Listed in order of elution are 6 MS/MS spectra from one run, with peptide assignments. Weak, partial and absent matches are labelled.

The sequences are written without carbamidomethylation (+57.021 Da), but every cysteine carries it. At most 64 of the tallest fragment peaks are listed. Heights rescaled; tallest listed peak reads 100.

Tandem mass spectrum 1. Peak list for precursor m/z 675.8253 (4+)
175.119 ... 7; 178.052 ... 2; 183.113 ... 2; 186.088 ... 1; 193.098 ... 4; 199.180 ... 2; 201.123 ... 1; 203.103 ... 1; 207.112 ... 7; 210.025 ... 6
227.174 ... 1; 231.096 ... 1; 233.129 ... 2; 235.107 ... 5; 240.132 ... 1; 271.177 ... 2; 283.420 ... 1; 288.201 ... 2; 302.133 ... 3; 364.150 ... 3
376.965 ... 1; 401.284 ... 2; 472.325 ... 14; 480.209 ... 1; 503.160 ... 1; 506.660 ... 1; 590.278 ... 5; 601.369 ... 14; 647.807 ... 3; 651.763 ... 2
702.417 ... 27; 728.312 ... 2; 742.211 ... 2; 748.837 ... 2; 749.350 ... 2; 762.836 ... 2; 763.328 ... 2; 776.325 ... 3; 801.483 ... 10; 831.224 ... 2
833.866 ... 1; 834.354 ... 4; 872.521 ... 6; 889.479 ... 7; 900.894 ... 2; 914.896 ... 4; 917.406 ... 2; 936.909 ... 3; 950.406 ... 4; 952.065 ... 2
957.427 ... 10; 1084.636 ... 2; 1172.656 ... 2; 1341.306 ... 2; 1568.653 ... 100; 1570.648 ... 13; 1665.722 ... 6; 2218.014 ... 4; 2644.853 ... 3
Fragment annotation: {"175.119": "y1", "288.201": "y2", "401.284": "y3", "472.325": "y4", "601.369": "y5", "702.417": "y6", "801.483": "y7", "872.521": "y8", "590.278": "b10(2+)", "1568.653": "b13", "1665.722": "b14", "914.896": "b15(2+)", "950.406": "b16(2+)", "271.177": "y2-17", "776.325": "b13-17(2+)", "193.098": "a2", "183.113": "internal-VT-18", "186.088": "internal-AN", "199.180": "internal-LI-28", "201.123": "internal-VT", "203.103": "internal-TE-28", "207.112": "internal-YA-28", "227.174": "internal-LI", "231.096": "internal-TE", "235.107": "internal-YA", "302.133": "internal-TEA"}
Candidate peptides:
  GYFEDRRPSANCDPYAVTEALIR (prob. 75%)
  GYFEDRRPSANCDPYAVTEAIIR (prob. 25%)
The sequence fits with Ile and with Leu.

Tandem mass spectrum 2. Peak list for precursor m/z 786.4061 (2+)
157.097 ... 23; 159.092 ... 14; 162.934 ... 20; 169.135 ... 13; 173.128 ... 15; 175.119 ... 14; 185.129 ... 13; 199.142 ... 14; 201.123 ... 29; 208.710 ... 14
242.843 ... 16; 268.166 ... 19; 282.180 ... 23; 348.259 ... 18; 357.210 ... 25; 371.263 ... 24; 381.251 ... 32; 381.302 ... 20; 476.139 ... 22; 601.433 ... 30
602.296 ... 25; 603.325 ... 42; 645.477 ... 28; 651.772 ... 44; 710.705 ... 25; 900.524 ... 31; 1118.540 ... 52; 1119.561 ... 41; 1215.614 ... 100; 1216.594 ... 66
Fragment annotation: {"175.119": "y1", "603.325": "y4", "1118.540": "y9", "1215.614": "y10", "157.097": "b2", "357.210": "b4", "268.166": "internal-PGL", "159.092": "Imm-W"}
Candidate peptides:
  GVVTPGLTEDELWR (prob. 90%)
Molecular formula: C70H110N18O23
Theoretical neutral mass: 1570.7991 Da
Error: -0.9 ppm

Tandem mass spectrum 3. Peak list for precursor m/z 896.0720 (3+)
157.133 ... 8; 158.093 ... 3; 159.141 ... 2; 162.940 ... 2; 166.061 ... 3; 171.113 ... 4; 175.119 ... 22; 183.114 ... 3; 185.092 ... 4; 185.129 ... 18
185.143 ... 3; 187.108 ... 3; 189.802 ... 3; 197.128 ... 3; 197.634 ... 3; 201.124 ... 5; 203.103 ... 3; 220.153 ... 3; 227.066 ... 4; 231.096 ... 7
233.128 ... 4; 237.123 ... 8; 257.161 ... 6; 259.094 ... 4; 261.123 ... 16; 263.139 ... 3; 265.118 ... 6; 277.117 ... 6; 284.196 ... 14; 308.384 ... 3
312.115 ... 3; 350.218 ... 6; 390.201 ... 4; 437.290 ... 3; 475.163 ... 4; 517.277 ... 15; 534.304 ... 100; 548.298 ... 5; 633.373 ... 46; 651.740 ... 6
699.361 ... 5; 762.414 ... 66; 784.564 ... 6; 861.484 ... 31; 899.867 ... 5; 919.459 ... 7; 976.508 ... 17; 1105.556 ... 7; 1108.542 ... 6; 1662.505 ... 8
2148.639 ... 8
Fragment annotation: {"175.119": "y1", "534.304": "y4", "633.373": "y5", "762.414": "y6", "861.484": "y7", "976.508": "y8", "1105.556": "y9", "185.129": "b2", "284.196": "b3", "158.093": "y1-17", "257.161": "y2-17", "517.277": "y4-17", "157.133": "a2", "197.128": "internal-VP", "203.103": "internal-ET-28", "231.096": "internal-ET", "233.128": "internal-PY-28", "259.094": "internal-EE", "261.123": "internal-PY", "263.139": "internal-YV", "277.117": "internal-FE", "390.201": "internal-FEL"}
Candidate peptides:
  ALVFELCCNDETEEDVEVPYVR (prob. 90%)
Molecular formula: C115H176N28O42S2
Theoretical neutral mass: 2685.1938 Da
Error: +0.1 ppm

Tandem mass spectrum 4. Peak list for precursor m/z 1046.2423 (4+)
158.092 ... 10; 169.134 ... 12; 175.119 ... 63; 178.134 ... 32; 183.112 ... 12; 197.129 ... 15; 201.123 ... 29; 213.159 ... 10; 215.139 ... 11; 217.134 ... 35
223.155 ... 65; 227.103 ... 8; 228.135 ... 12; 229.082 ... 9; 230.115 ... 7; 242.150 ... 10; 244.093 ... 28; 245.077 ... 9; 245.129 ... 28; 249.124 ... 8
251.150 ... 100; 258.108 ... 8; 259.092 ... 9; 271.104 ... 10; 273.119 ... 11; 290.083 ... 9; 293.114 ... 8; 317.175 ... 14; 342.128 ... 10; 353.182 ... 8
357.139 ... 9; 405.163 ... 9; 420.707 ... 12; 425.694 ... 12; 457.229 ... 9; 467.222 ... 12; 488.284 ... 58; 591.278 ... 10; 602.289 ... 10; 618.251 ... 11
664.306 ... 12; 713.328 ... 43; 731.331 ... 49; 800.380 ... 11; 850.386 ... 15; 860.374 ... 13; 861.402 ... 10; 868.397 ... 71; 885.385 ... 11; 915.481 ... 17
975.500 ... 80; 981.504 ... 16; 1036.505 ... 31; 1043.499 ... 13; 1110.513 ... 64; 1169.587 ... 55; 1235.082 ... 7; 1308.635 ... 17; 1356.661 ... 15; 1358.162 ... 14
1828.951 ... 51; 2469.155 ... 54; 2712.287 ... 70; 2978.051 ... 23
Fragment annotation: {"175.119": "y1", "488.284": "y4", "975.500": "y8", "1828.951": "y15", "2712.287": "y22", "1356.661": "y22(2+)", "251.150": "b2", "467.222": "b4", "731.331": "b6", "868.397": "b7", "1110.513": "b9", "591.278": "b10(2+)", "158.092": "y1-17", "273.119": "y2-17", "713.328": "b6-18", "850.386": "b7-18", "425.694": "b7-18(2+)", "223.155": "a2", "183.112": "internal-LS-18", "201.123": "internal-LS", "213.159": "internal-LV", "217.134": "internal-PF-28", "228.135": "internal-LN", "245.077": "internal-ED", "245.129": "internal-PF", "293.114": "internal-EY", "457.229": "internal-EDLV"}
Candidate peptides:
  HLSEYTHIEAECPFMTYEDLLNRLEDLVCDVVDR (prob. 90%)
Molecular formula: C181H277N47O61S3
Theoretical neutral mass: 4180.9180 Da
Error: +5.3 ppm

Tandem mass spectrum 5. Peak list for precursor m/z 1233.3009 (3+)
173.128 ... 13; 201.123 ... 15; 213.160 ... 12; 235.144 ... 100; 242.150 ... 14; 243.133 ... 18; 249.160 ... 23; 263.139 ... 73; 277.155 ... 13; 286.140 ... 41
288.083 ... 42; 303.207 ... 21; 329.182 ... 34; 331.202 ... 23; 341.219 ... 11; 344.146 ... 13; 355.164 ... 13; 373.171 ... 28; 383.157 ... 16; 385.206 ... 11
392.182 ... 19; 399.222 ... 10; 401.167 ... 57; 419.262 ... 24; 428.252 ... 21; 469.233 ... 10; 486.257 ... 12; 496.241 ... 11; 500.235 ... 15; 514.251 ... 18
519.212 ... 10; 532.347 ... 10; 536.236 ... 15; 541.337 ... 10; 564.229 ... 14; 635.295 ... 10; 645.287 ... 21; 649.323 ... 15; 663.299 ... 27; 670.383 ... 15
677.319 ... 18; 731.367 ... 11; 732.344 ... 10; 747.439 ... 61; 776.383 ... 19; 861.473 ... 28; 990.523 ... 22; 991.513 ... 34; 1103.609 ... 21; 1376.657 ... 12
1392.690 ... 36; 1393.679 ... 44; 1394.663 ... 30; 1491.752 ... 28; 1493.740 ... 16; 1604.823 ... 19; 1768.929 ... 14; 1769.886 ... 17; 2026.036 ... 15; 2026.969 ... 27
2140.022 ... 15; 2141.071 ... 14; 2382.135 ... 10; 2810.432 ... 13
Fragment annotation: {"419.262": "y4", "532.347": "y5", "747.439": "y8", "861.473": "y9", "990.523": "y10", "1103.609": "y11", "1392.690": "y13", "1491.752": "y14", "1604.823": "y15", "2026.969": "y19", "263.139": "b2", "663.299": "b6", "776.383": "b7", "645.287": "b6-18", "235.144": "a2", "286.140": "internal-DGL", "288.083": "internal-DDG", "329.182": "internal-SLQ", "341.219": "internal-LQV", "344.146": "internal-IDD", "373.171": "internal-IGSD", "392.182": "internal-YID", "399.222": "internal-DGLI", "401.167": "internal-IDDG", "428.252": "internal-SLQV"}
Candidate peptides:
  VYIDDGLISLQVLEIGSDYLVCEIENGGTLGSKK (prob. 90%)
Molecular formula: C163H265N39O56S
Theoretical neutral mass: 3696.8808 Da
Error: +0.0 ppm

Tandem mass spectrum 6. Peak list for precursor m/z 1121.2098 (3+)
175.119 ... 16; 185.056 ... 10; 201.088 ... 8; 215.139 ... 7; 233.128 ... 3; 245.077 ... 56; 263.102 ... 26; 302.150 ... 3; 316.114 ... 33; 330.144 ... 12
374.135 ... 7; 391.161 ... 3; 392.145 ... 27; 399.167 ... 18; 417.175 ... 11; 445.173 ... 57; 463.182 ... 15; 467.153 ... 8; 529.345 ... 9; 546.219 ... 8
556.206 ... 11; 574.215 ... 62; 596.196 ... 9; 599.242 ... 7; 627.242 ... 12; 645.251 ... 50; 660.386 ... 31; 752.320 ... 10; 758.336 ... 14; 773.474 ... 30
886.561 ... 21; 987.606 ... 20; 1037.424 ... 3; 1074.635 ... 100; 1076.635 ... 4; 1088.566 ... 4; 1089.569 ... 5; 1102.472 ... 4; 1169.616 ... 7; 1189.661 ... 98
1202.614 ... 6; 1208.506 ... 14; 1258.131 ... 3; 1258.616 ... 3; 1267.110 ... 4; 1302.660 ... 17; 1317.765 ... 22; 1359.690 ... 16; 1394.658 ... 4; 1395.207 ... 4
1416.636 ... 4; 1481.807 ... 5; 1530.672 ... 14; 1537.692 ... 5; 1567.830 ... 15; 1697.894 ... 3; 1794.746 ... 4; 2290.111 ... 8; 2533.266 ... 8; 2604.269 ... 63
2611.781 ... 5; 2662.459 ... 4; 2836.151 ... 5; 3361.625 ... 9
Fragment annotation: {"175.119": "y1", "529.345": "y4", "660.386": "y5", "773.474": "y6", "886.561": "y7", "987.606": "y8", "1074.635": "y9", "1189.661": "y10", "1317.765": "y11", "1567.830": "y13", "1794.746": "b16", "1537.692": "b27(2+)", "302.150": "b3-64", "417.175": "b4-64", "546.219": "b5-64", "3361.625": "precursor", "316.114": "internal-DEA", "374.135": "internal-FDE-18", "392.145": "internal-FDE", "463.182": "internal-AFDE"}
Candidate peptides:
  M(ox)AFDEAIAELDSLNEESYKDSTLIMQLLR (prob. 90%)
Molecular formula: C145H233N35O52S2
Theoretical neutral mass: 3360.6105 Da
Error: -0.9 ppm

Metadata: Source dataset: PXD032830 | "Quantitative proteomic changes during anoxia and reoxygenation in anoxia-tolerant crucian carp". The sample: organism: Carassius carassius. Enzyme used for proteolysis: trypsin. Data were collected on Q Exactive.